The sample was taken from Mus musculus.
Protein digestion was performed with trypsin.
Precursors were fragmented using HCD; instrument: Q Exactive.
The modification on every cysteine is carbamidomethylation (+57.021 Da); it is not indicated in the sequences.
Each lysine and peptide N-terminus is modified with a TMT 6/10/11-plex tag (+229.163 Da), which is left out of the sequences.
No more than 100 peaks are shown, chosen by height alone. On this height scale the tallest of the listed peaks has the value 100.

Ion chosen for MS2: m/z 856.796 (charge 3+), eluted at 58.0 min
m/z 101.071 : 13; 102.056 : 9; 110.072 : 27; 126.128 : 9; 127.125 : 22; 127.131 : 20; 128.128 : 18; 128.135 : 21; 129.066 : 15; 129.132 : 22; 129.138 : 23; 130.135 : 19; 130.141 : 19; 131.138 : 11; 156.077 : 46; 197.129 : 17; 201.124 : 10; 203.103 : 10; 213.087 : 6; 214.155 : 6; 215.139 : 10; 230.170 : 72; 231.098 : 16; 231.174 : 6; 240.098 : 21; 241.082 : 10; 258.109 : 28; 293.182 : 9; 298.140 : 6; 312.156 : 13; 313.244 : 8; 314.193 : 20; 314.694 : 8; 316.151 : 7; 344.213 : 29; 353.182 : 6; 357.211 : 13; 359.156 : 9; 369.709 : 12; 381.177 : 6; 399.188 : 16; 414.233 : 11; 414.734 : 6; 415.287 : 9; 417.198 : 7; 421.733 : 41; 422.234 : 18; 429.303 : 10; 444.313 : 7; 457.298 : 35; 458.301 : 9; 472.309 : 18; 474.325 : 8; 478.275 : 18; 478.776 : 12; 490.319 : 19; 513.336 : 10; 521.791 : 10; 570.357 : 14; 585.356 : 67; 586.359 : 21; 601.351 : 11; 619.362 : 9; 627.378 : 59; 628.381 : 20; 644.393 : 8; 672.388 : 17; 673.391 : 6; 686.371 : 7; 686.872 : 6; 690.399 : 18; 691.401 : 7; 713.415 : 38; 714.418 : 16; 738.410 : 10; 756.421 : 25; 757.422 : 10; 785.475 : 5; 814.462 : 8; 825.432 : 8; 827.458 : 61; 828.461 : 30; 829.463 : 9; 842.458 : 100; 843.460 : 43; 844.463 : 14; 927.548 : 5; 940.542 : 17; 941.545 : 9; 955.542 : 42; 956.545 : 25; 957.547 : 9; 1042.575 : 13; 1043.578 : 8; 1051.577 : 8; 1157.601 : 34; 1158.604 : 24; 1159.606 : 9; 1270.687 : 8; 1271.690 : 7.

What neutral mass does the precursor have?
With 1.00728 as the proton mass, (m/z − 1.00728) × 3 = 2567.366 Da.

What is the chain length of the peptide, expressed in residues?
19 residues in total.

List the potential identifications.
NLQQEISDLTEQIAEGGKH 99%

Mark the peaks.
* 101.071 = immonium Q
* 102.056 = immonium E
* 110.072 = immonium H
* 126.128 = tag reporter
* 127.125 = tag reporter
* 127.131 = tag reporter
* 128.128 = tag reporter
* 128.135 = tag reporter
* 129.132 = tag reporter
* 129.138 = tag reporter
* 130.135 = tag reporter
* 130.141 = tag reporter
* 131.138 = tag reporter
* 156.077 = y1
* 197.129 = internal-LT-H2O
* 201.124 = internal-IS
* 203.103 = internal-TE-CO
* 213.087 = internal-TE-H2O
* 215.139 = internal-LT
* 230.170 = intact tag
* 231.098 = internal-TE
* 231.174 = intact tag iso1
* 240.098 = internal-QE-H2O
* 258.109 = internal-QE
* 298.140 = internal-ISD-H2O
* 314.193 = y4^2
* 314.694 = y4^2 iso1
* 316.151 = internal-ISD
* 344.213 = b1
* 359.156 = internal-TEQ
* 369.709 = y5-H2O^2
* 414.233 = y6^2
* 414.734 = y6^2 iso1
* 415.287 = internal-GK
* 417.198 = internal-SDLT
* 429.303 = a2
* 457.298 = b2
* 458.301 = b2 iso1
* 472.309 = internal-GGK
* 513.336 = y2
* 570.357 = y3
* 585.356 = b3
* 586.359 = b3 iso1
* 601.351 = internal-EGGK
* 627.378 = y4
* 628.381 = y4 iso1
* 713.415 = b4
* 714.418 = b4 iso1
* 738.410 = y5-H2O
* 756.421 = y5
* 757.422 = y5 iso1
* 814.462 = a5
* 825.432 = b5-NH3
* 827.458 = y6
* 828.461 = y6 iso1
* 829.463 = y6 iso2
* 842.458 = b5
* 843.460 = b5 iso1
* 844.463 = b5 iso2
* 927.548 = a6
* 940.542 = y7
* 941.545 = y7 iso1
* 955.542 = b6
* 956.545 = b6 iso1
* 957.547 = b6 iso2
* 1042.575 = b7
* 1043.578 = b7 iso1
* 1051.577 = y8-NH3
* 1157.601 = b8
* 1158.604 = b8 iso1
* 1159.606 = b8 iso2
* 1270.687 = b9
* 1271.690 = b9 iso1

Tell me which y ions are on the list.
y1, y2, y3, y4, y5, y6 and y7.

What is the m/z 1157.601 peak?
It is b8 at m/z 1157.601: the first 8 residues (NLQQEISD), charge 1+.